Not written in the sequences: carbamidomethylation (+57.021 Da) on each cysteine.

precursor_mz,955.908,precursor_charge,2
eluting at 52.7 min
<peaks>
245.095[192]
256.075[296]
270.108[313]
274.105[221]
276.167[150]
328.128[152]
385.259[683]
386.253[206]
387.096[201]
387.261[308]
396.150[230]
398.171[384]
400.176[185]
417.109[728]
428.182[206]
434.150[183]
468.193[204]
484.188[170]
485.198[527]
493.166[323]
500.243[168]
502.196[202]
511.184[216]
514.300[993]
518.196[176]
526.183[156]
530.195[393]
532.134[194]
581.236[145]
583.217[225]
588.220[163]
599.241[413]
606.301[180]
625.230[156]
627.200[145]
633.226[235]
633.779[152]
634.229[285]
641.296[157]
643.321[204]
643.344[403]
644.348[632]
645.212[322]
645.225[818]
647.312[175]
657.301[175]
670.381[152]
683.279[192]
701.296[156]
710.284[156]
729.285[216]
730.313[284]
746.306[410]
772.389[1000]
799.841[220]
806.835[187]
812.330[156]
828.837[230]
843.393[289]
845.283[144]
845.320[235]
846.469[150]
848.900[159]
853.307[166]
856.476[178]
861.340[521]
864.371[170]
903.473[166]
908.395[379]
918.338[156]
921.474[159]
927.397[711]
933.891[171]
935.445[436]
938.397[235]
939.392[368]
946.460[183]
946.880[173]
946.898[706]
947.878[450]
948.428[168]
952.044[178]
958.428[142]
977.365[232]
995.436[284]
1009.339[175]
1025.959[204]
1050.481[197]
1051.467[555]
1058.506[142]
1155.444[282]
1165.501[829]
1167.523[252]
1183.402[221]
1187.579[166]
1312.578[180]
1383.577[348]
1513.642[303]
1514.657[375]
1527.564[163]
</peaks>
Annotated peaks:
385.259,y(3)
514.300,y(4)
643.344,y(5)
772.389,y(6)
935.445,y(7)
1050.481,y(8)
1165.501,y(9)
1312.578,y(10)
1513.642,y(12)
927.397,y(16)^2+
398.171,b(5)
485.198,b(6)
599.241,b(7)
746.306,b(8)
861.340,b(9)
581.236,b(7)-H2O
729.285,b(8)-NH3
946.898,p-H2O^2+
270.108,internal PGD
274.105,internal DAS
1514.657,y(12) iso1
Interpretation: GPGDASNFDDYEEEPLR, firm
Modifications: none
Chemical formula: C81H115N21O33
Monoisotopic mass: 1909.7966 Da
Intensity explained: 35%

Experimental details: Sample from Adineta vaga. The proteins underwent trypsin digestion. What were the spectra measured on? timsTOF Pro.